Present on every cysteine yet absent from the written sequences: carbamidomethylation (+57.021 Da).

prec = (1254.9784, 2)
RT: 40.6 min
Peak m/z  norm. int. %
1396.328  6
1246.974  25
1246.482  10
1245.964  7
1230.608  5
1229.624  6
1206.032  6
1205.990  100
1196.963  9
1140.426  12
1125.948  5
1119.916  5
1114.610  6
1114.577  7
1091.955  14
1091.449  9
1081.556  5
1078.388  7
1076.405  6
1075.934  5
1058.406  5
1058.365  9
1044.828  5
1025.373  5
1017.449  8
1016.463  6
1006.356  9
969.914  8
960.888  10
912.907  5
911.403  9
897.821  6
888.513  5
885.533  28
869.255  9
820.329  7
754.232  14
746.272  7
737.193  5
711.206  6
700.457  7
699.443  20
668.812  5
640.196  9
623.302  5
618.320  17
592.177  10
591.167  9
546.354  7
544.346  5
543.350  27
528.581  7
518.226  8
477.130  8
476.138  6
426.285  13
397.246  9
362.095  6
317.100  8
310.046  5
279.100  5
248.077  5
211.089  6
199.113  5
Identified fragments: 543.350: y5, 699.443: y6 +R, 885.533: y7 +W, 1114.610: y9 +ND, 1229.624: y10 +D, 1140.426: y18++, 476.138: b4, 591.167: b5 +D, 754.232: b6 +Y, 869.255: b7 +D, 1091.449: y18-H3PO4++, 737.193: b6-NH3, 1205.990: precursor-H3PO4++, 1245.964: precursor-H2O++, 1246.482: precursor-NH3++, 1091.955: y18-H3PO4++ 13C, 1246.974: precursor-NH3++ 13C
Assignment: NDMDDYDS[+79.9663]EDDNDWRPTVVK
Reliability: very strong
Lower-ranked matches: none close
Explained intensity: 49%
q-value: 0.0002
From protein: PHD finger protein 14 (PHF14, O94880)
Protein's organism: Homo sapiens
Order not fixed by the main ion series: N1-D2, M3-D4, S8-D10, N12-D13, P16-K20

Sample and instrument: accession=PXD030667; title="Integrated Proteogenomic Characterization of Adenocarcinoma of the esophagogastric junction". The specimen is from Homo sapiens. The protease here was trypsin. The experiment used autoflex as its mass spectrometer.